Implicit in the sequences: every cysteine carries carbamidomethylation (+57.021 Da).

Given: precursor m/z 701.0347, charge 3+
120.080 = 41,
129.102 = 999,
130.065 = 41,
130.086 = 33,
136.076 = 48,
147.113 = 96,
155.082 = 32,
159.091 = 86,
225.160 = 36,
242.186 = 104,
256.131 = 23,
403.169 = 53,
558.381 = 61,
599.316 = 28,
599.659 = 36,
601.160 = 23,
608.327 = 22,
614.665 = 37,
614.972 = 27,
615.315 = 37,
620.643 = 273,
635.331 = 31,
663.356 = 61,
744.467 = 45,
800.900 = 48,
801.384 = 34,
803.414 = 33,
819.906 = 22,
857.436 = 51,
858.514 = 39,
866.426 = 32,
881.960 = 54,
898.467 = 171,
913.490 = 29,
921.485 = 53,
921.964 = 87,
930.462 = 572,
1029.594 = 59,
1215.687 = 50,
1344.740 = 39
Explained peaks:
m/z 147.113: y1
m/z 608.327: y10++
m/z 930.462: y16++
m/z 620.643: y16+++
m/z 242.186: b2
m/z 129.102: y1-H2O
m/z 130.086: y1-NH3
m/z 898.467: y16-CH4SO++
m/z 921.964: y16-NH3++
m/z 225.160: b2-NH3
m/z 256.131: int. PGT
m/z 159.091: imm W
Rank 1: LKPGTM[Oxidation]IEWGNNWARAIK - 0.60

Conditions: The sample analysed here came from Homo sapiens. Enzyme used for proteolysis: trypsin. Fragmentation was carried out by HCD.